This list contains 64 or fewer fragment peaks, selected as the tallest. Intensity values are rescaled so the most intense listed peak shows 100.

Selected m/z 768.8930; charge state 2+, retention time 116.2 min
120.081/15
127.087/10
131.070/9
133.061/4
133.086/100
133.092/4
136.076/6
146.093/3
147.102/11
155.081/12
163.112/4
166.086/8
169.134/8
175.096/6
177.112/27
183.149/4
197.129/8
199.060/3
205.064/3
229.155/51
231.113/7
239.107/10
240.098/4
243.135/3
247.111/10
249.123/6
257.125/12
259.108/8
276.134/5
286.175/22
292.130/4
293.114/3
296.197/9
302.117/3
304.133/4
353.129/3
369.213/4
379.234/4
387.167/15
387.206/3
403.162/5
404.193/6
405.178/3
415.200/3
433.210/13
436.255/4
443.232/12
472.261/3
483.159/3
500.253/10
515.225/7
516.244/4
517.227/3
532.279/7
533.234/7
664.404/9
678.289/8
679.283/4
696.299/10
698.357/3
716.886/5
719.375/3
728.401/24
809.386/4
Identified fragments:
m/z 229.16: y2
m/z 728.40: y7
m/z 286.18: y3
m/z 387.17: b3-H2O
m/z 120.08: imm(F)
m/z 433.21: y4
m/z 443.23: internal-PVVM[+15.9949]
m/z 696.30: b5
m/z 500.25: internal-PVVM[+15.9949]G
m/z 664.40: y7-CH4SO
m/z 296.20: internal-PVV
m/z 678.29: b5-H2O
m/z 259.11: b2-H2O
m/z 515.23: b4-H2O
m/z 533.23: b4
m/z 532.28: y5
m/z 249.12: a2
m/z 404.19: internal-FQQ
m/z 136.08: imm(Y)
m/z 369.21: y4-CH4SO
m/z 809.39: b6
m/z 304.13: internal-VM[+15.9949]G
m/z 415.20: y4-H2O
m/z 405.18: b3
m/z 302.12: internal-M[+15.9949]GP
Possible peptides:
- EFQQYLPVVM[+15.9949]GPL 0.99
Mods: oxidation on M10 | Molecular formula: C72H109N15O20S | Monoisotopic mass: 1535.7694 Da | Precursor error: +1.3 ppm | Backbone bonds with an ion: 8 of 12 | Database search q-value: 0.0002 | Protein: Importin-5 (IPO5, O00410) | Residues: 618-630 | Measured neutral mass: 1535.771 Da | Order not fixed by the main ion series: E1-Q3, P7-V8, P12-L13

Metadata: In terms of species, the sample is from Homo sapiens. Sample details: strain: SMS-CTR; material: rhabdomyosarcoma cell line; genotype: HRAS Q61K mutant; extract: multiplexed kinase inhibitor bead enrichment. Digestion was done with trypsin. The instrument in this experiment was Q Exactive HF; ions were fragmented by HCD.